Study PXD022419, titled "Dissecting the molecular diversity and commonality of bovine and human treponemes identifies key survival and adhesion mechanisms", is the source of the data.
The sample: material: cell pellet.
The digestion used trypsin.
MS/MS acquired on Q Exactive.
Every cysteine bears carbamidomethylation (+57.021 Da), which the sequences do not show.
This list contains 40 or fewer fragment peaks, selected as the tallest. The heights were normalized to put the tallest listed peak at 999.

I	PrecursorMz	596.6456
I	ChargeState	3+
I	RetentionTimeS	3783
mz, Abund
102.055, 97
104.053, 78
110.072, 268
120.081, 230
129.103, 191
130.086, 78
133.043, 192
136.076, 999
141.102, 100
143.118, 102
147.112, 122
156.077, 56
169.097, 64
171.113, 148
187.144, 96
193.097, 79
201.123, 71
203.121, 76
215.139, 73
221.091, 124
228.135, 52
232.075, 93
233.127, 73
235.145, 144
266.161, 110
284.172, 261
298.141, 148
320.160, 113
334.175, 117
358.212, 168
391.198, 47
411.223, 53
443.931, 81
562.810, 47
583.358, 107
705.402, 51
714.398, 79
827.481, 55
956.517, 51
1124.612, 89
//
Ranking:
1. IGYVACPAELMSLVHK | very strong, 99%
Modifications: only the fixed ones
Monoisotopic mass: 1786.9110 Da
Mass error: +2.2 ppm
Backbone bonds with an ion: 9 of 15
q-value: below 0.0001
Measured neutral mass: 1786.915 Da
Order taken from the database: I1-G2, V4-C6, P7-A8, S12-V14
Identified fragments: 102.06 = immonium E, 104.05 = immonium M, 110.07 = immonium H, 129.10 = y1-H2O, 130.09 = y1-NH3, 133.04 = immonium C(cam), 136.08 = immonium Y, 141.10 = int(PA-CO), 143.12 = a2, 147.11 = y1, 169.10 = int(PA), 171.11 = b2, 193.10 = int(GY-CO), 201.12 = int(SL), 221.09 = int(GY), 232.08 = int(AC), 266.16 = y2-H2O, 284.17 = y2, 298.14 = int(PAE), 320.16 = int(GYV), 334.18 = b3, 391.20 = int(GYVA), 411.22 = int(PAEL), 562.81 = y10²⁺, 583.36 = y5, 714.40 = y6, 827.48 = y7, 956.52 = y8, 1124.61 = y10